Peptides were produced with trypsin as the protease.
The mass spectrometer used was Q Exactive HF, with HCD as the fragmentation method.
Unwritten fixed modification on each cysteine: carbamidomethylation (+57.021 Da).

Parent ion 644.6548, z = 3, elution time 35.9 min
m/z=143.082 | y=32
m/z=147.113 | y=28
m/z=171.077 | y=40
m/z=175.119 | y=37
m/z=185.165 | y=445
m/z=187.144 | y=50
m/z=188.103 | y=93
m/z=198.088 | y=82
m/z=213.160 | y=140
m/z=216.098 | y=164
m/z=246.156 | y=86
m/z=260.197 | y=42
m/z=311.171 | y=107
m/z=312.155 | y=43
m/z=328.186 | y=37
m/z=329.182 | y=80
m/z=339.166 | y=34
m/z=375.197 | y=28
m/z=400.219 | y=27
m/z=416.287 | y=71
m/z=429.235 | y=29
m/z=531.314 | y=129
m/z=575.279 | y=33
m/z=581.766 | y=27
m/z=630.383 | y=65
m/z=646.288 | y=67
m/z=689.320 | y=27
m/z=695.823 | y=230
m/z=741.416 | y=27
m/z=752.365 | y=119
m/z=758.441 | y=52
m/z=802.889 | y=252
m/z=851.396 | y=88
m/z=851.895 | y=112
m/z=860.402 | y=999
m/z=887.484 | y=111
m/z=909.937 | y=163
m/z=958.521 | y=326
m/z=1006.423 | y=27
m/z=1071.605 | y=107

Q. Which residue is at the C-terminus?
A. R = arginine.

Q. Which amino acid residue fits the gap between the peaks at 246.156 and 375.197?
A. Measured gap 129.041 versus residue mass 129.043: a match to glutamate (E).

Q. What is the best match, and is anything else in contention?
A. LVDTLVERGEMNAEEAR (prob. 99%)

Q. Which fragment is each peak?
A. {"175.119": "y1", "185.165": "a2", "188.103": "y3++", "213.160": "b2", "246.156": "y2", "328.186": "b3", "375.197": "y3", "429.235": "b4", "575.279": "y5", "581.766": "y10++", "646.288": "y11++", "689.320": "y6", "695.823": "y12++", "752.365": "y13++", "802.889": "y14++", "851.396": "y15-H2O++", "851.895": "y15-NH3++", "860.402": "y15++", "909.937": "y16++", "1006.423": "y9"}

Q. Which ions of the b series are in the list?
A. b2, b3 and b4.

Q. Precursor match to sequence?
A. Using the theoretical m/z of 644.6546, one obtains an error of +0.4 ppm.

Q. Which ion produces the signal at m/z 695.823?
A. m/z 695.823: y12++, the last 12 residues (VERGEMNAEEAR), charge 2+.

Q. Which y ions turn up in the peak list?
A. y1, y2, y3, y5, y6, y9, y10, y11, y12, y13, y14, y15 and y16.